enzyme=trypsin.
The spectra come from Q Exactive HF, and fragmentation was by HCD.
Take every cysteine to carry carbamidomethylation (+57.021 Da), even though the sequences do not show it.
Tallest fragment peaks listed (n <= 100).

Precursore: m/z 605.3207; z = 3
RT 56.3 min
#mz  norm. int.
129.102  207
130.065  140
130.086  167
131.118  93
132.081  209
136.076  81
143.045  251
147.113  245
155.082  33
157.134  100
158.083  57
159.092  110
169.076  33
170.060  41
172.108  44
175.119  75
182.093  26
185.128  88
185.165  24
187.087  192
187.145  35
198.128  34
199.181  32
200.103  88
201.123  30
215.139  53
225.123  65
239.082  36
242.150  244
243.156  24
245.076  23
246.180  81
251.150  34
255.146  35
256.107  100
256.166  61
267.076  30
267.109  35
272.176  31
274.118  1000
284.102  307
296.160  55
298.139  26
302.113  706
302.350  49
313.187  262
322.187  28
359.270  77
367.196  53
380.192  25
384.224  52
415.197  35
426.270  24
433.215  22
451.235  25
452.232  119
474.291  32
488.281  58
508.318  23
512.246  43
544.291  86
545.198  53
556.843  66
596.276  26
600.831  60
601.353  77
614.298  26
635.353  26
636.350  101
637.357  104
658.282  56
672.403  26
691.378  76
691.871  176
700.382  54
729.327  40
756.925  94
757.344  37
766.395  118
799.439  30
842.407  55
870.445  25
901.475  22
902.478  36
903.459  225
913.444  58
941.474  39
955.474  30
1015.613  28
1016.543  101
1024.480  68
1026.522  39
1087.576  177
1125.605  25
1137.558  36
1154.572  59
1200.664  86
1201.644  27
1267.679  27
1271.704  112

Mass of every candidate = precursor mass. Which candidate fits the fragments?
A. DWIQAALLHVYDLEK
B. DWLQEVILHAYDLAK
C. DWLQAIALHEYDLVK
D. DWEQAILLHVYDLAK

Option C: DWLQAIALHEYDLVK.

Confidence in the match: almost certain, 99%
Fragment annotation: 129.102 y1-H2O, 130.086 y1-NH3, 136.076 immonium Y, 147.113 y1, 157.134 internal AI-CO, 159.092 immonium W, 172.108 internal QA-CO, 185.128 internal AI, 200.103 internal QA, 242.150 internal LQ, 246.180 y2, 251.150 internal LH, 256.166 internal AIA, 267.109 internal HE, 274.118 a2, 284.102 b2-H2O, 302.113 b2, 313.187 internal LQA, 322.187 internal ALH, 359.270 y3, 380.192 internal LHE, 384.224 internal QAIA, 415.197 b3, 426.270 internal LQAI, 452.232 y7++, 474.291 y4, 544.291 y9++, 545.198 internal HEYD, 596.276 b5-H2O, 600.831 y10++, 614.298 b5, 636.350 y11++, 637.357 y5, 691.378 y12-H2O++, 691.871 y12-NH3++, 700.382 y12++, 756.925 y13++, 766.395 y6, 903.459 y7, 1016.543 y8, 1087.576 y9, 1200.664 y10, 1271.704 y11